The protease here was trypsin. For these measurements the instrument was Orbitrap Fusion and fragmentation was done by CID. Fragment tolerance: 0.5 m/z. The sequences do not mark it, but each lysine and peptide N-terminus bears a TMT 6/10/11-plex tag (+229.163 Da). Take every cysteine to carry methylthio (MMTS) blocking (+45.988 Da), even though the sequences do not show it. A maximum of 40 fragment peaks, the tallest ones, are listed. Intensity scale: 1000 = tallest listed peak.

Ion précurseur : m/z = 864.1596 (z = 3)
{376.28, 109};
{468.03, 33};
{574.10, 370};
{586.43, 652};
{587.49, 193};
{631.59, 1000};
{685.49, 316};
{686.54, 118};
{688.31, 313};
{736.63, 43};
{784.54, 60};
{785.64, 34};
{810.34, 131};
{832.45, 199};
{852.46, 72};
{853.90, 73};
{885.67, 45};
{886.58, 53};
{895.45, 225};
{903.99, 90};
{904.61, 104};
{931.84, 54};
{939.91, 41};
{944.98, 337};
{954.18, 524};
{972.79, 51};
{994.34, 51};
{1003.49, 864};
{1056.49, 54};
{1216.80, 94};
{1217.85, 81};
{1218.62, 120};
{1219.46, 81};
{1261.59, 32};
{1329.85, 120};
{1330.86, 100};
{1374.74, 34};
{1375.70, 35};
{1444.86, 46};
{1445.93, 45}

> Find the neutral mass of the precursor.
The calculation (m/z − 1.00728) × 3 returns 2589.457 Da.

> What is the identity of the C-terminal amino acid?
Residue: lysine (K).

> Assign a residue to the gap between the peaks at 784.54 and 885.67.
The residue matching the gap of 101.13 is threonine (T), residue mass 101.05.

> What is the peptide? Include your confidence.
TCPKPDDLPFSTVVPLK [firm]

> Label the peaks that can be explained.
376.28 y1+ | 468.03 b4++ | 574.10 b6++ | 586.43 y3+ | 587.49 y3+ isotope | 631.59 b7++ | 685.49 y4+ | 686.54 y4+ isotope | 688.31 b8++ | 736.63 b9++ | 784.54 y5+ | 785.64 y5+ isotope | 810.34 b10++ | 853.90 b11++ | 885.67 y6+ | 895.45 b12-NH3++ or b12-H2O++ | 903.99 b12++ | 944.98 b13-H2O++ or b13-NH3++ | 972.79 y7+ | 1003.49 b14++ | 1056.49 y15++ | 1216.80 y9+ | 1217.85 y9+ isotope | 1261.59 b7+ | 1329.85 y10+ | 1330.86 y10+ isotope | 1374.74 b8+ | 1375.70 b8+ isotope | 1444.86 y11+ | 1445.93 y11+ isotope

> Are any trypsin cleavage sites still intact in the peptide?
No site was missed.

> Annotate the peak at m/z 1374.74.
m/z 1374.74 is identified as b8+, representing the first 8 residues (TCPKPDDL), charge 1+.